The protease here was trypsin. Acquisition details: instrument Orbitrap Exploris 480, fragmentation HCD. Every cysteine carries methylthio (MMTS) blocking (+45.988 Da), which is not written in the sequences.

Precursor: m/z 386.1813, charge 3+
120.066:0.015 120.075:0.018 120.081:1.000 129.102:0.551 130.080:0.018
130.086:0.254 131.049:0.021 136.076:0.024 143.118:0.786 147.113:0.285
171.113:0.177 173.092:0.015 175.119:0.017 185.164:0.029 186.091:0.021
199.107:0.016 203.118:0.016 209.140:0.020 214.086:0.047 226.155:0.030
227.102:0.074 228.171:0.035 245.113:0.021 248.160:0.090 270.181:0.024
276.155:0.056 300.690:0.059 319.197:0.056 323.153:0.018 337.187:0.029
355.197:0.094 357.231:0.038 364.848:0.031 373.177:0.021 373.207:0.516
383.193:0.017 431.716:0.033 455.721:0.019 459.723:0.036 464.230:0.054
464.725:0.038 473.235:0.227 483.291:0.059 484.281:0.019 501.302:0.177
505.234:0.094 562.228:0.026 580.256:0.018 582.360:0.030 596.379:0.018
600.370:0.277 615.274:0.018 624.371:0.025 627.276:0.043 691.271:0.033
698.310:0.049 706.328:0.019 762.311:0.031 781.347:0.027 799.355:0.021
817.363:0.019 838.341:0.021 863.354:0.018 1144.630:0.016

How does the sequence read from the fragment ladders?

From precursor m/z 386.1813 and charge 3+, the neutral mass comes to 1155.522 Da.

Stepping through the y ions from the C-terminus, beginning from water plus a proton (19.018):
y1 147.113: +128.095 = K
y2 248.160: +101.047 = T
y3 319.197: +71.037 = A
y ion 706.328: +387.131 = an unread stretch
What remains between the final y ion and the whole peptide (MH+)? 450.20 = an unread stretch

Reading the b ions from the N-terminus, with a proton (1.007) as the start:
b ion 580.256: +579.249 = an unread stretch
b ion 838.341: +258.085 = maybe E + E
From the final b ion to the full peptide (MH+, water subtracted): 300.18 = an unread stretch

Given the precursor mass, the b ion at 580.256 and the y ion at 706.328 break bonds that are 129.05 apart: E

Partial sequence: {450.20}E{258.085}ATK.

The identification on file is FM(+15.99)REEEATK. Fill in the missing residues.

FM(+15.99)R weighs 450.205, for the gap of 450.20.
EE weighs 258.085, for the gap of 258.085.
The peptide's calculated mass is 1155.523 Da.

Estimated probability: 99%
Interpreted peaks: F immonium 120.081, y(1)-H2O 129.102, y(1)-NH3 130.086, y(1) 147.113, y(2) 248.160, y(3) 319.197, precursor-CH4SO+++ 364.848, y(7)++ 431.716, y(8)-CH4SO++ 473.235, y(8)++ 505.234, int M(+15.99)REE 562.228, b(4) 580.256, y(6) 706.328, b(6) 838.341